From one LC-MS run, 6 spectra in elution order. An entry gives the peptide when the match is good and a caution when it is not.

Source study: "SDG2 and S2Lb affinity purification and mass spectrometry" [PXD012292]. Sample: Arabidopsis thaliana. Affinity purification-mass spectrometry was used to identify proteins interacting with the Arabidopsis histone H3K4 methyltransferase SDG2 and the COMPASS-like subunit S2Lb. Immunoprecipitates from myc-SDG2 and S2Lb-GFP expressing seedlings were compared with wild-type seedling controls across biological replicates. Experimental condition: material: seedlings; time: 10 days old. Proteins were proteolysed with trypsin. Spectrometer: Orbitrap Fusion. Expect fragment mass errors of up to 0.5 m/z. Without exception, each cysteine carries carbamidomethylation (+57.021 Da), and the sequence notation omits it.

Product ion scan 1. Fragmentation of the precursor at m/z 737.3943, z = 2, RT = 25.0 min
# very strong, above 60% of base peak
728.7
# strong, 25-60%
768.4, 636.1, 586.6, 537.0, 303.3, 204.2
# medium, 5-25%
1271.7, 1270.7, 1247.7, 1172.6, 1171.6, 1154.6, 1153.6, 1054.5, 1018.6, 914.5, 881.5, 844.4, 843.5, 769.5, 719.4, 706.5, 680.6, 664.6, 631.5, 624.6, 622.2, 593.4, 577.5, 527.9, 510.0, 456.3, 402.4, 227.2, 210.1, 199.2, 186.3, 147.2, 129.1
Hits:
* (+26)-LSGGDHIHAGTVVGK 0.80
Identified fragments: 129.1 (y_1-H2O+), 147.2 (y_1+), 186.3 (y_2-H2O+), 199.2 (a_2+), 204.2 (y_2+), 227.2 (b_2+), 303.3 (y_3+), 402.4 (y_4+), 456.3 (b_5+), 510.0 (y_10++), 537.0 (b_11++), 586.6 (b_12++), 593.4 (b_6+), 624.6 (y_13++), 631.5 (y_7+), 636.1 (b_13++), 664.6 (b_14++), 706.5 (b_7+), 728.7 (parent-H2O++), 768.4 (y_8+), 769.5 (y_8+ 13C), 843.5 (b_8+), 844.4 (b_8+ 13C), 881.5 (y_9+), 914.5 (b_9+), 1018.6 (y_10+), 1054.5 (b_11-H2O+), 1153.6 (b_12-H2O+), 1171.6 (b_12+), 1172.6 (b_12+ 13C), 1247.7 (y_13+), 1270.7 (b_13+), 1271.7 (b_13+ 13C)

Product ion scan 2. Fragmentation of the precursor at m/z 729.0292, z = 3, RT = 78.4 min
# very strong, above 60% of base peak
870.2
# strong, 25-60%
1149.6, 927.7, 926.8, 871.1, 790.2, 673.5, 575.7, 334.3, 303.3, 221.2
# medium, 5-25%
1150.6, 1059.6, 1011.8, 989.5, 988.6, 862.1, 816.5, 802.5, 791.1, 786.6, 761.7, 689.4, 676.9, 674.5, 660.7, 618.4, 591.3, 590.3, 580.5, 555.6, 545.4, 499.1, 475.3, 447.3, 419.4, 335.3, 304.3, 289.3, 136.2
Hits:
* YGLLCGSDGLPHLIVN(deam)GDQR 0.99
Modified residues: deamidation on N16
Elemental formula: C94H149N27O31S
Matched intensity: 64%
Identified fragments: 136.2 (Imm-Y), 221.2 (b_2+), 303.3 (y_2+), 334.3 (b_3+), 419.4 (a_4+), 447.3 (b_4+), 475.3 (y_4+), 575.7 (y_10++), 580.5 (y_16+++), 590.3 (y_5+), 591.3 (y_5+ 13C), 618.4 (y_17+++), 660.7 (y_12++), 689.4 (y_6+), 761.7 (y_14++), 790.2 (y_15++), 802.5 (y_7+), 870.2 (y_16++), 926.8 (y_17++), 1011.8 (y_19++), 1149.6 (y_10+), 1150.6 (y_10+ 13C)

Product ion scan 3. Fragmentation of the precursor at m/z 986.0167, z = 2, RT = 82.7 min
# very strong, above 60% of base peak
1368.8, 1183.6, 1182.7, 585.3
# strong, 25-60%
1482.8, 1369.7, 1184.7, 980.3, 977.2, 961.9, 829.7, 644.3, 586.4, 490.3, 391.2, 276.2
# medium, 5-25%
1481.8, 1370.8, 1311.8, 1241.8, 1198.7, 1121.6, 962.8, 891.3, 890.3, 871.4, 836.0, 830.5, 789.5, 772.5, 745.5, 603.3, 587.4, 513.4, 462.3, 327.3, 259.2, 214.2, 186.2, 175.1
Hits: none found

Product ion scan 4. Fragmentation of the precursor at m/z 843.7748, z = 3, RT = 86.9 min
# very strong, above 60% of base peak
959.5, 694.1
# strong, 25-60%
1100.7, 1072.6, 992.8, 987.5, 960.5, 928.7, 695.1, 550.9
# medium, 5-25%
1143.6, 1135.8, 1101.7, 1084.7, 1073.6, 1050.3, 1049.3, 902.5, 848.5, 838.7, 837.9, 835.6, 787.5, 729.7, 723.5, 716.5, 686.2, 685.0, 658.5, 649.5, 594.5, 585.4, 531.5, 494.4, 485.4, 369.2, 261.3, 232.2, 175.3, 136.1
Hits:
* (+26)-RVQLAETYLSQAALGDANADAIGR 0.45
Identified fragments: 136.1 (Imm-Y), 175.3 (y_1+), 232.2 (y_2+), 494.4 (b_8++), 531.5 (y_5+), 550.9 (b_9++), 585.4 (y_6-NH3+ or b_10-H2O++), 594.5 (b_5+), 658.5 (b_11++), 685.0 (b_12-H2O++), 694.1 (b_12++), 716.5 (y_7+), 723.5 (b_6+), 729.7 (b_13++), 787.5 (y_8+), 837.9 (parent-H2O+++), 902.5 (y_9+), 959.5 (y_10+), 960.5 (y_10+ 13C), 987.5 (b_8+), 1072.6 (y_11+), 1073.6 (y_11+ 13C), 1100.7 (b_9+), 1101.7 (b_9+ 13C), 1143.6 (y_12+)

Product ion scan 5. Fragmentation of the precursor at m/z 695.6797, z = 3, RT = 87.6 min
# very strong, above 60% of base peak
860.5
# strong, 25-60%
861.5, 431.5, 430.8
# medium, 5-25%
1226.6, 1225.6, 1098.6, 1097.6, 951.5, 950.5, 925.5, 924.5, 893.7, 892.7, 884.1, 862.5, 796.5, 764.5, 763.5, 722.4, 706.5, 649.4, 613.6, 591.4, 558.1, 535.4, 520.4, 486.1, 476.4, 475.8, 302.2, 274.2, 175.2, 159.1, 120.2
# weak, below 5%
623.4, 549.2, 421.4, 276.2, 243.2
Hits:
* (ac)-VCPSHVLDFQPGDAFVVR 0.85
Modified residues: acetylation on the N-terminus
Elemental formula: C94H141N25O27S
Matched intensity: 75%
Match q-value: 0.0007
Identified fragments: 120.2 (Imm-F), 175.2 (y_1+), 274.2 (y_2+), 302.2 (b_2+), 430.8 (y_8++), 475.8 (b_8++), 486.1 (y_9-H2O++), 520.4 (y_4+), 549.2 (b_9++), 591.4 (y_5+), 613.6 (b_10++), 623.4 (b_5+), 706.5 (y_6+), 722.4 (b_6+), 763.5 (y_7+), 764.5 (y_7+ 13C), 860.5 (y_8+), 861.5 (y_8+ 13C), 892.7 (y_16++), 950.5 (b_8+), 951.5 (b_8+ 13C), 1097.6 (b_9+), 1098.6 (b_9+ 13C), 1225.6 (b_10+), 1226.6 (b_10+ 13C)

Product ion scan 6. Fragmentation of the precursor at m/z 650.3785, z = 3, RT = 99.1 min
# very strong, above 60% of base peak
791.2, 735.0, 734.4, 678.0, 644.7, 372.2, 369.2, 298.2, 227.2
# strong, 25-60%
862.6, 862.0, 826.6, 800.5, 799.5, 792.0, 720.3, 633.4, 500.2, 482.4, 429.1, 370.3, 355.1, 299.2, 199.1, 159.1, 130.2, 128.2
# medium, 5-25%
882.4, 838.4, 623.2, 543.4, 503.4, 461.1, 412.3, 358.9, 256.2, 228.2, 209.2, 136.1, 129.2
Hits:
* (ac)-LAAAILGGVDNIWIKPGAK 0.85
Modified residues: acetylation on the N-terminus
Elemental formula: C91H149N23O24
Matched intensity: 61%
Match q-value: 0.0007
Identified fragments: 128.2 (a_1+), 130.2 (y_1-NH3+), 159.1 (Imm-W), 199.1 (a_2+), 227.2 (b_2+), 298.2 (b_3+), 369.2 (b_4+), 370.3 (b_4+ 13C), 372.2 (y_4+), 482.4 (b_5+ or y_5-H2O+), 500.2 (y_5+), 644.7 (parent-H2O+++), 678.0 (y_13++), 734.4 (y_14++), 791.2 (y_15++), 799.5 (y_7+), 826.6 (y_16++), 838.4 (b_16++), 862.0 (y_17++)